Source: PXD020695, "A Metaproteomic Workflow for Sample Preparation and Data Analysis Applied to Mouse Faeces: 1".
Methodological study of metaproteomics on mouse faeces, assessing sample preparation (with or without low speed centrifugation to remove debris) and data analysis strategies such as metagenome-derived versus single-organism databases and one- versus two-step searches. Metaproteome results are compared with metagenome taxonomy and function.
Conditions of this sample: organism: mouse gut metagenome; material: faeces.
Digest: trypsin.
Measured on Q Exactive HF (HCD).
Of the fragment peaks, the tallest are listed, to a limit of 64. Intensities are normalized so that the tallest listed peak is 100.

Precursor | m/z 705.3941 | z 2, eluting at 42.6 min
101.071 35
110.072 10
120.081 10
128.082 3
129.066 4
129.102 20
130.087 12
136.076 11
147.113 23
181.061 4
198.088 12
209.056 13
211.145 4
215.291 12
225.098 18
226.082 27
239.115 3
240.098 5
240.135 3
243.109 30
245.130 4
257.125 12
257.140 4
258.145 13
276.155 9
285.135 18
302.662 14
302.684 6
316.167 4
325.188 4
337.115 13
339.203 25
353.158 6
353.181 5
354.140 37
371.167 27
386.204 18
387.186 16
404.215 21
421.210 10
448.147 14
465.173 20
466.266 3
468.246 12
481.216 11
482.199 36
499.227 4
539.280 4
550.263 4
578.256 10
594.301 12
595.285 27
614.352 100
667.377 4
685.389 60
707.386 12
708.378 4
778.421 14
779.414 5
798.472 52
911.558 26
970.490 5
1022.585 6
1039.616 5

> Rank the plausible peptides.
QNQQLLAPIQEK, 99%

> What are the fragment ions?
- 614.352: y5
- 685.389: y6
- 798.472: y7
- 354.140: b3-17
- 482.199: b4-17
- 101.071: a1
- 243.109: b2
- 226.082: b2-17
- 595.285: b5-17
- 371.167: b3
- 911.558: y8
- 339.203: internal-PIQ
- 147.113: y1
- 404.215: y3
- 129.102: y1-18
- 386.204: y3-18
- 225.098: b2-18
- 387.186: y3-17
- 778.421: b7-18
- 258.145: y2-18
- 468.246: internal-PIQE
- 130.087: y1-17
- 594.301: b5-18
- 707.386: b6-18
- 257.125: internal-QQ
- 481.216: b4-18
- 276.155: y2
- 1022.585: y9-17
- 353.158: b3-18
- 1039.616: y9
- 211.145: internal-PI
- 499.227: b4
- 667.377: y6-18